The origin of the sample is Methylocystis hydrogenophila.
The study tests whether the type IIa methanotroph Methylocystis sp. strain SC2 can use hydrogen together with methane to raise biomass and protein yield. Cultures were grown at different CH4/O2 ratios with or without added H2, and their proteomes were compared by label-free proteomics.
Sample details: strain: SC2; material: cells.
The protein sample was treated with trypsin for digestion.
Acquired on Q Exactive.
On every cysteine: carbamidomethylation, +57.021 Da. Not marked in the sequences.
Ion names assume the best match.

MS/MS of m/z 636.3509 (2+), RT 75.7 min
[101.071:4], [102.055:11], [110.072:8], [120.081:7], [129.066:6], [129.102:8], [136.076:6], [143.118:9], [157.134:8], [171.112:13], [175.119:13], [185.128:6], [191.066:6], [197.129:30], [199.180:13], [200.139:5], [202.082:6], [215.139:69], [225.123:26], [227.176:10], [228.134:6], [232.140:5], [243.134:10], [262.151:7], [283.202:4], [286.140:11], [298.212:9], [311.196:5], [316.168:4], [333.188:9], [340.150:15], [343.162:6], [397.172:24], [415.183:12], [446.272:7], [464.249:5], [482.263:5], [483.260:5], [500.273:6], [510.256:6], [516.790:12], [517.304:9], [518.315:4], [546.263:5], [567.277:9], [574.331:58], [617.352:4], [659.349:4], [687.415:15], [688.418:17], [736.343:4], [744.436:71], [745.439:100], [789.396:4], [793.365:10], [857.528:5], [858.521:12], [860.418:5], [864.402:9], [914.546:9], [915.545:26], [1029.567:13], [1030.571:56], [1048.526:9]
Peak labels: 101.071 -> internal GA-CO | 102.055 -> a1+ | 129.066 -> internal GA | 143.118 -> internal GL-CO | 157.134 -> internal AL-CO | 171.112 -> internal GL | 175.119 -> y1+ | 185.128 -> internal AL | 215.139 -> a2+ | 225.123 -> b2-H2O+ | 228.134 -> internal GLG | 243.134 -> b2+ | 262.151 -> y2+ | 286.140 -> internal IDG | 333.188 -> y3+ | 340.150 -> b3-H2O+ | 343.162 -> internal DGLG | 397.172 -> b4-H2O+ | 415.183 -> b4+ | 446.272 -> y4+ | 510.256 -> b5-H2O+ | 517.304 -> y5+ | 567.277 -> b6-H2O+ | 574.331 -> y6+ | 687.415 -> y7+ | 744.436 -> y8+ | 857.528 -> y9+ | 914.546 -> y10+ | 1029.567 -> y11+
Best hit: EIDGLGIGALASR (prob. 0.99)
Theoretical neutral mass: 1270.6881 Da
Matched intensity: 52%
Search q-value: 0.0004
Measured neutral mass: 1270.687 Da